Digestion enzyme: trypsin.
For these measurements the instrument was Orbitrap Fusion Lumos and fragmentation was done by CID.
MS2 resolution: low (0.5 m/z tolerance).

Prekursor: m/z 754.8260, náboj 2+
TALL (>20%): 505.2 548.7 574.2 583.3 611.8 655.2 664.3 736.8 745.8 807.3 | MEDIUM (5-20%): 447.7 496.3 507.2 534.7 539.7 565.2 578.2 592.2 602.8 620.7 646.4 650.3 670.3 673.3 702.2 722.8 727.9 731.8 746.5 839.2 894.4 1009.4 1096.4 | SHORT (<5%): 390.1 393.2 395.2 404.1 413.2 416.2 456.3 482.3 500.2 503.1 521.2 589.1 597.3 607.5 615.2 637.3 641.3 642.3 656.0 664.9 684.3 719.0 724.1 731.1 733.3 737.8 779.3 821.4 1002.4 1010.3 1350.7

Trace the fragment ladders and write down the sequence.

The precursor sits at m/z 754.8260 with charge 2+, so the neutral mass is 1507.637 Da.

y ladder from the C-terminus, baseline water + proton = 19.018:
y ion 413.2: +394.2 = an unassigned stretch
y ion 500.2: +87.0 = S
y ion 615.2: +115.0 = D
y ion 702.2: +87.0 = S
y ion 839.2: +137.0 = H
y ion 1002.4: +163.2 = Y
From the last y ion up to MH+: 506.2 = a gap that may be N + Y, after taking off the terminal +229.16 (this step gives no order)

b series (read from the N-terminus; start 1.007, a proton):
b1 393.2: +392.2 = Y with the terminal +229.16
b2 507.2: +114.0 = N
b3 670.3: +163.1 = Y
b4 807.3: +137.0 = H
b5 894.4: +87.1 = S
b6 1009.4: +115.0 = D
b7 1096.4: +87.0 = S
The last b ion falls 394.2 short of MH+ minus water, which corresponds to an unassigned stretch

Sequence with mass gaps: [+229.1629]-YNYHSDS[394.2].

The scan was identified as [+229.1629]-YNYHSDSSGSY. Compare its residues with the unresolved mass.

SGSY weighs 394.149, for the gap of 394.2.
Its calculated mass is 1507.642 Da, and the precursor gives 1507.637.

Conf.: 99%
Fragment matches: 393.2: b1+, 413.2: y4+, 482.3: y5-H2O+, 500.2: y5+, 505.2: b6++, 507.2: b2+, 548.7: b7++, 592.2: b8++, 597.3: y6-H2O+, 615.2: y6+, 620.7: b9++, 664.3: b10++, 670.3: b3+, 684.3: y7-H2O+, 702.2: y7+, 745.8: precursor-H2O++, 746.5: precursor-NH3++, 779.3: a4+, 807.3: b4+, 821.4: y8-H2O+, 839.2: y8+, 894.4: b5+, 1002.4: y9+, 1009.4: b6+, 1010.3: b6+ 13C, 1096.4: b7+